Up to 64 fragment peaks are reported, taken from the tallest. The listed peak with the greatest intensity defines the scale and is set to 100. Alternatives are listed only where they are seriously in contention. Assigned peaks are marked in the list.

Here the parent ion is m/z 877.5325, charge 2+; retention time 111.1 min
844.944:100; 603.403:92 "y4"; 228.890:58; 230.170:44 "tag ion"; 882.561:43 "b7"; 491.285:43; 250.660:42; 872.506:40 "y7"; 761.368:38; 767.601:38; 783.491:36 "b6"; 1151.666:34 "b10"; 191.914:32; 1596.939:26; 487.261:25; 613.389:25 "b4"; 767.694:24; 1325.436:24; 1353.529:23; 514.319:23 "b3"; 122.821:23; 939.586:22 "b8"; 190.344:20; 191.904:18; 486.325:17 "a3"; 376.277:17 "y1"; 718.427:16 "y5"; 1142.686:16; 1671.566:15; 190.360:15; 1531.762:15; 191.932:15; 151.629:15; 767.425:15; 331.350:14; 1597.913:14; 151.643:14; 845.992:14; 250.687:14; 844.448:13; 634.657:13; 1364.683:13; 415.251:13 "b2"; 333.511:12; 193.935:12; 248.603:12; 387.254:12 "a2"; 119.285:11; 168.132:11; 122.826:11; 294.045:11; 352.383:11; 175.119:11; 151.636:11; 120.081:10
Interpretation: (+229.16)-GQVVGLVGPN(+0.98)GIGK(+229.16)
Reliability: very high
Runners-up: none close
Modifications: a TMT 6/10/11-plex tag on the N-terminus, deamidation on N10 and a TMT 6/10/11-plex tag on K14
Molecular formula: C73[13C]8H138N18[15N]2O22
Calculated mass: 1753.0504 Da
Precursor error: +0.0 ppm
Explained intensity: 33%
Backbone bonds with an ion: 9 of 13
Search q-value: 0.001
Measured neutral mass: 1753.050 Da
Order not shown by the fragments: G1-Q2, G5-L6, G11-G13

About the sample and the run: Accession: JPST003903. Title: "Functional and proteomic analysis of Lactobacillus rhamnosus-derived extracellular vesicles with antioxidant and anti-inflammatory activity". The sample was taken from Lacticaseibacillus rhamnosus. Sample details: strain: BS-Pro-8 (KCTC 15876BP); material: bacterial vesicles (extracellular vesicles and cell-derived vesicles, pooled); method: TMT 6-plex, nano-LC C18, Orbitrap Exploris 480; tmt channels: extracellular vesicles and cell-derived vesicles. The protease used was trypsin. The fragments were produced by HCD.